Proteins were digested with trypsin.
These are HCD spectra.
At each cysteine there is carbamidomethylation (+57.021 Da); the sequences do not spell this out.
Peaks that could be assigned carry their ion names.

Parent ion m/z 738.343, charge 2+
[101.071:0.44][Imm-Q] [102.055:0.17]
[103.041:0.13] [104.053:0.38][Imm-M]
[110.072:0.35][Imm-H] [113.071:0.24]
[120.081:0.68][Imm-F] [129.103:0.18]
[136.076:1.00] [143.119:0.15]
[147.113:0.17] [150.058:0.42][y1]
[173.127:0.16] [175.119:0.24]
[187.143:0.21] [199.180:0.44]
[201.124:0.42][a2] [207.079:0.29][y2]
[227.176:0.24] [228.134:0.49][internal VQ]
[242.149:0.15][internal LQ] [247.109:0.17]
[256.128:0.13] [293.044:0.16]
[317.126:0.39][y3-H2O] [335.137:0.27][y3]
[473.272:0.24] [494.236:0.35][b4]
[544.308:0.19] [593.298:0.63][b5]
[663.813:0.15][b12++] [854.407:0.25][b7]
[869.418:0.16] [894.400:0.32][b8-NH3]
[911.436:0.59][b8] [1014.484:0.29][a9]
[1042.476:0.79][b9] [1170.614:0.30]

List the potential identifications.
DLQHVNFGMVQGM
Confidence in the match: near certain

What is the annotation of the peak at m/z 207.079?
m/z 207.079 is due to y2, that is, the last 2 residues (GM), charge 1+.

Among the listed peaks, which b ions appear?
b4, b5, b7, b8, b9 and b12.

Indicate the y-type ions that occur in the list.
y1, y2 and y3.